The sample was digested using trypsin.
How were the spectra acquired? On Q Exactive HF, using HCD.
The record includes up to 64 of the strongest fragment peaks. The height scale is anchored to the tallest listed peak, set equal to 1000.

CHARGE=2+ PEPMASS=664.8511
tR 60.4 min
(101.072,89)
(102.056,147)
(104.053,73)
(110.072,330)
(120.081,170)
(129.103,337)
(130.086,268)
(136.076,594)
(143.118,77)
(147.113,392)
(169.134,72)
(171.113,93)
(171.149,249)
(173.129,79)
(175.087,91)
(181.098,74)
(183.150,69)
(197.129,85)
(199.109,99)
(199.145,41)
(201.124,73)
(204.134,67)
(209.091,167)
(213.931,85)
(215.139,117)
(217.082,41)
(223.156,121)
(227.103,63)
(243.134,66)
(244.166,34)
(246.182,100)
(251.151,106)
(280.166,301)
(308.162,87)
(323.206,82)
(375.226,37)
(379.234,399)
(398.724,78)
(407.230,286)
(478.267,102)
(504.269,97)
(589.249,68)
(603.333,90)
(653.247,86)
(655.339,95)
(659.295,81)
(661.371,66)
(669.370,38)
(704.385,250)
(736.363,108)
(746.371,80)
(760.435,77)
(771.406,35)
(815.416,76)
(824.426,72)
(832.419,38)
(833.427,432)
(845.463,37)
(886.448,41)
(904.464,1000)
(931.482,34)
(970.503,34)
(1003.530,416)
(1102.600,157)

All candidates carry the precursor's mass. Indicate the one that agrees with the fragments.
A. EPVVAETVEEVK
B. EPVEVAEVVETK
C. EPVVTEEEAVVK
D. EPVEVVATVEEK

A; EPVVAETVEEVK. Matched b and y ions per candidate: 11 for A, 5 for B, 7 for C and 5 for D.

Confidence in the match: near certain, 99%
Annotated peaks: 102.056 (a1), 129.103 (y1-H2O), 130.086 (y1-NH3), 143.118 (int VA-CO), 147.113 (y1), 169.134 (int PV-CO), 171.113 (int VA), 171.149 (int VV-CO), 173.129 (int TV-CO), 197.129 (int PV), 199.109 (a2), 199.145 (int VV), 201.124 (int TV), 209.091 (b2-H2O), 227.103 (b2), 246.182 (y2), 308.162 (b3-H2O), 375.226 (y3), 407.230 (b4-H2O), 478.267 (b5-H2O), 504.269 (y4), 603.333 (y5), 704.385 (y6), 815.416 (y7-H2O), 833.427 (y7), 886.448 (y8-H2O), 904.464 (y8), 1003.530 (y9), 1102.600 (y10)